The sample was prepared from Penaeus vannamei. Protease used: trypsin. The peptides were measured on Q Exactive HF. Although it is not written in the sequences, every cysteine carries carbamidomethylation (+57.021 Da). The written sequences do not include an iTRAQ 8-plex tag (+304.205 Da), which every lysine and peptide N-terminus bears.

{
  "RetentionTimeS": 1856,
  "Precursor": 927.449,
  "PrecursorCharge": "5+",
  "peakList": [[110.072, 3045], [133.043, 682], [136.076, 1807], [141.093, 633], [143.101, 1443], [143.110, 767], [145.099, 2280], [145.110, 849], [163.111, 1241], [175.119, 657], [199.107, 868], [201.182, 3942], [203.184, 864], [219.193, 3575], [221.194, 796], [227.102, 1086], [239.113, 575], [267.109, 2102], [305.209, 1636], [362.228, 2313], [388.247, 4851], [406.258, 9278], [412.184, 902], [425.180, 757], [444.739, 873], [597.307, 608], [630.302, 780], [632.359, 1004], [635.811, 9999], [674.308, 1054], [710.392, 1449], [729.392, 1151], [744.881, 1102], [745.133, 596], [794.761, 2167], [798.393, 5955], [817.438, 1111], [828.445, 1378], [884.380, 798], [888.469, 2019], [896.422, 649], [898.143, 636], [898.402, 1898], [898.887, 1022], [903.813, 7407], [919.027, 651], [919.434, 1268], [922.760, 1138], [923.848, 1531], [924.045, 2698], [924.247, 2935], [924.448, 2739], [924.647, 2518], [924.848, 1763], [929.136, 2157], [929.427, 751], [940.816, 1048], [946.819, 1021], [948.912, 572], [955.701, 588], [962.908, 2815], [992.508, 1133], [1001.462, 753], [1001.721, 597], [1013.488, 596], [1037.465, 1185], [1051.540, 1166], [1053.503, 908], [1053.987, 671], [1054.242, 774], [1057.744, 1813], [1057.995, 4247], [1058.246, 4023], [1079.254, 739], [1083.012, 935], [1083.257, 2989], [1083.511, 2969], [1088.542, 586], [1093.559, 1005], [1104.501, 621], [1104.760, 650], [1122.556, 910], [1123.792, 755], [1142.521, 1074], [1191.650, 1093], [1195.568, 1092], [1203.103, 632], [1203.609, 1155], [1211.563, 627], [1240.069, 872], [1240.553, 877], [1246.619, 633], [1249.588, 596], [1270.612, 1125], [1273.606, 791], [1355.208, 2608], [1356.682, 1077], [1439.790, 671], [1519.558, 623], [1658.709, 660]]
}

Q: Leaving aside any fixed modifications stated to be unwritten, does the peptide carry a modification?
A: No, nothing to report.

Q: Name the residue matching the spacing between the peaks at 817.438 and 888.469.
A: The residue matching the gap of 71.031 is alanine (A), residue mass 71.037.

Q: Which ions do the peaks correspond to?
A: 175.119 -> y(1), 630.302 -> y(5), 1270.612 -> y(10), 635.811 -> y(10)^2+, 798.393 -> y(13)^2+, 710.392 -> y(15)^3+, 1093.559 -> y(16)^2+, 729.392 -> y(16)^3+, 1191.650 -> y(18)^2+, 794.761 -> y(18)^3+, 828.445 -> y(19)^3+, 1355.208 -> y(21)^2+, 903.813 -> y(21)^3+, 946.819 -> y(22)^3+, 992.508 -> y(23)^3+, 406.258 -> b(1), 632.359 -> b(3), 817.438 -> b(5), 888.469 -> b(6), 1051.540 -> b(7), 1211.563 -> b(8), 1658.709 -> b(12), 898.402 -> b(13)^2+, 962.908 -> b(14)^2+, 1013.488 -> b(22)^3+, 923.848 -> prec-18^5+, 924.045 -> prec-17^5+, 199.107 -> TP internal, 227.102 -> PE internal, 239.113 -> HE-28 internal, 267.109 -> HE internal, 412.184 -> PEGQ internal, 425.180 -> ESAH internal, 110.072 -> immonium H, 133.043 -> immonium C(cam), 136.076 -> immonium Y, 924.247 -> prec-17^5+ iso1, 924.448 -> prec-17^5+ iso2, 924.647 -> prec-17^5+ iso3

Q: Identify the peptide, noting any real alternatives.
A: TPEGQAYCCESAHEPETPVGTKPLDCPQVRPTCPR
Confidence: firm

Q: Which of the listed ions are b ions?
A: b1, b3, b5, b6, b7, b8, b12, b13, b14 and b22.

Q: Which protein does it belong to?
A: Putative antimicrobial peptide (Q8WRP1), residues 86 to 120; it is shared, with other genes numbering 3.

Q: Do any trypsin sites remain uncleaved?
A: Missed sites: 0.